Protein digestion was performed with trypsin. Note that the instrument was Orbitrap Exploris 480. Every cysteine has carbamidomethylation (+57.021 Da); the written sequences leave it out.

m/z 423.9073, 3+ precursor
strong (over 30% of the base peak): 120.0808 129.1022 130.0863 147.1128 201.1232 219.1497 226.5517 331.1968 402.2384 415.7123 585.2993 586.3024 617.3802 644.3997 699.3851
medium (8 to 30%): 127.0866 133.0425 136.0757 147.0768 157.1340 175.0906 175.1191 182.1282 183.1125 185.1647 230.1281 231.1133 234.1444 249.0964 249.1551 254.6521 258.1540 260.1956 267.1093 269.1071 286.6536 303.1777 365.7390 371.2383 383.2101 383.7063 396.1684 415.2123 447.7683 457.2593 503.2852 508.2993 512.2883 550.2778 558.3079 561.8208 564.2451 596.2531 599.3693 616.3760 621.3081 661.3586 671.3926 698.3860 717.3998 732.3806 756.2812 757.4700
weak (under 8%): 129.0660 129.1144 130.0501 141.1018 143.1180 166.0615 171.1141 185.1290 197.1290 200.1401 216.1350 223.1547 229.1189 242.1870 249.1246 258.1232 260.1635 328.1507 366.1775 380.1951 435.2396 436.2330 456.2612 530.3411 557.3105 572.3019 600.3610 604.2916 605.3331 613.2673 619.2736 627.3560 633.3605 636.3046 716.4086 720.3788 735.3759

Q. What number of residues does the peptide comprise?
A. Residue count: 11.

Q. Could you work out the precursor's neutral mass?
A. By the relation M = (m/z − 1.00728) × 3, M is 1268.700 Da.

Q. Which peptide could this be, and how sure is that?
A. FVEHINKVAGR (confident, 99%)

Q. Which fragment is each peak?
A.
120.0808  imm(F)
219.1497  a2
303.1777  y3
175.1191  y1
447.7683  y8^2+
757.4700  y7
503.2852  y9-H2O^2+
512.2883  y9^2+
561.8208  y10^2+
530.3411  y5
627.3560  y6-NH3
129.1144  imm(R)